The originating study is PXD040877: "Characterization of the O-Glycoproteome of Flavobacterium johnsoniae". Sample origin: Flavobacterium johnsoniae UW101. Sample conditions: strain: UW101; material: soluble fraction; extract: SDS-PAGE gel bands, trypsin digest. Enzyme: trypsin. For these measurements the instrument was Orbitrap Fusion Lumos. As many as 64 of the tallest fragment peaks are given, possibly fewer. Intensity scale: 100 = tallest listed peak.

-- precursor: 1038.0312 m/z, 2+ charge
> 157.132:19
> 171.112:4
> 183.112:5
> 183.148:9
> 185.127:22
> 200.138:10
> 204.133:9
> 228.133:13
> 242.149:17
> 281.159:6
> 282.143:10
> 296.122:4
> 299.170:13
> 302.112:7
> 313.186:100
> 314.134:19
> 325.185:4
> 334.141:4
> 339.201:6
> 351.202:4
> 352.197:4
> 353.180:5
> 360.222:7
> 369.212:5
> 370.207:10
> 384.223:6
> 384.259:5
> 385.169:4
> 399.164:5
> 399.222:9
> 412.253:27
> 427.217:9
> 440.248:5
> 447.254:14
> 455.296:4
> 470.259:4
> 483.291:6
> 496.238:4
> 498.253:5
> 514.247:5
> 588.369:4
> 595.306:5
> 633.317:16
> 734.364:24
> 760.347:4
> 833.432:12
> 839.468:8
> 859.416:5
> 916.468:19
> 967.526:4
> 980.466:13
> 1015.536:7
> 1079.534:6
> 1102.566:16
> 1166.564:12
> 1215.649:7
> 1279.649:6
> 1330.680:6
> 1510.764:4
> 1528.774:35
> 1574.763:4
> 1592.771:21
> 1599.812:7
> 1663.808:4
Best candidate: AIQVAPTDISVM(ox)VTGESGVGK
Chance of being right: 99%
Modified residues: oxidation on M12 | Elemental formula: C88H151N23O32S | Theoretical neutral mass: 2074.0616 Da | Cleavages seen: 14 of 20 | Measured neutral mass: 2074.048 Da | Residues whose order the peaks leave open: A1-I2, P6-D8, G15-E16, G18-V19, G20-K21
Ion assignments: 204.133 -> y2, 360.222 -> y4, 447.254 -> y5, 633.317 -> y7, 734.364 -> y8, 833.432 -> y9, 980.466 -> y10, 1079.534 -> y11, 1166.564 -> y12, 1279.649 -> y13, 1592.771 -> y16, 1663.808 -> y17, 185.127 -> b2, 313.186 -> b3, 412.253 -> b4, 483.291 -> b5, 916.468 -> y10-CH4SO, 1015.536 -> y11-CH4SO, 1102.566 -> y12-CH4SO, 1215.649 -> y13-CH4SO, 1330.680 -> y14-CH4SO, 1528.774 -> y16-CH4SO, 1574.763 -> y16-H2O, 1599.812 -> y17-CH4SO, 157.132 -> a2, 384.259 -> a4, 455.296 -> a5, 171.112 -> int. VA, 200.138 -> int. QV-CO, 228.133 -> int. QV, 242.149 -> int. IQ, 296.122 -> int. PTD-H2O, 299.170 -> int. QVA, 314.134 -> int. PTD, 334.141 -> int. SVM(ox), 369.212 -> int. VAPT, 385.169 -> int. APTD, 427.217 -> int. PTDI, 514.247 -> int. PTDIS